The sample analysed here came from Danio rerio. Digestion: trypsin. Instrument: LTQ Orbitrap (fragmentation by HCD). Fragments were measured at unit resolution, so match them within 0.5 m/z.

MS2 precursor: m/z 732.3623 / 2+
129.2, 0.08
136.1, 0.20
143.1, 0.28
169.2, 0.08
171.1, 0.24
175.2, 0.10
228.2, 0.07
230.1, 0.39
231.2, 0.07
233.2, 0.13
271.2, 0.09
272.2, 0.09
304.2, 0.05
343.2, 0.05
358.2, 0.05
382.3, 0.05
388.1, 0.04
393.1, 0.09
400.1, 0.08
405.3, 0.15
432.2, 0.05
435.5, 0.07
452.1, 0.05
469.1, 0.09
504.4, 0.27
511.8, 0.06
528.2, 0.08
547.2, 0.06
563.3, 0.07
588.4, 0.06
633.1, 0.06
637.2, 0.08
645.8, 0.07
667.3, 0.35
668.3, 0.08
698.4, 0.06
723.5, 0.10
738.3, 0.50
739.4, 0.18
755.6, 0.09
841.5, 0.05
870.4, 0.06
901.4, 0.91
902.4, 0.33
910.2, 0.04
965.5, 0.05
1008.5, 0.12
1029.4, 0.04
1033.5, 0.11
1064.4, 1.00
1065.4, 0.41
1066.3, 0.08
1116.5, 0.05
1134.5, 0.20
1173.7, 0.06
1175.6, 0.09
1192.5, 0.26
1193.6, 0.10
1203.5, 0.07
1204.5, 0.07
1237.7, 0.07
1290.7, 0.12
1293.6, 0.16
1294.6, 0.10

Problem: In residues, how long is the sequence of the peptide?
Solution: Number of residues: 12.

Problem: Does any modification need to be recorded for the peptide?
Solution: No reportable modification.

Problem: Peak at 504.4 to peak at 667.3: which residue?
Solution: Measured gap 162.9 versus residue mass 163.1: a match to tyrosine (Y).

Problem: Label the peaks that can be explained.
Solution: 175.2 -> y1 +R, 304.2 -> y2 +E, 405.3 -> y3 +T, 504.4 -> y4 +V, 667.3 -> y5 +Y, 738.3 -> y6 +A, 901.4 -> y7 +Y, 1064.4 -> y8 +Y, 1192.5 -> y9 +Q, 1293.6 -> y10 +T, 171.1 -> b2 +GI, 272.2 -> b3 +T, 400.1 -> b4 +Q, 563.3 -> b5 +Y, 388.1 -> y3-NH3, 1175.6 -> y9-NH3, 382.3 -> b4-H2O, 143.1 -> a2, 698.4 -> a6, 723.5 -> precursor-H2O^2+, 136.1 -> imm Y, 668.3 -> y5 13C, 739.4 -> y6 13C, 902.4 -> y7 13C, 1065.4 -> y8 13C, 1193.6 -> y9 13C, 1294.6 -> y10 13C

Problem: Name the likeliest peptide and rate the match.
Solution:
#1 GITQYYAYVTER, probability 0.99

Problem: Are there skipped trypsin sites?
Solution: It has none.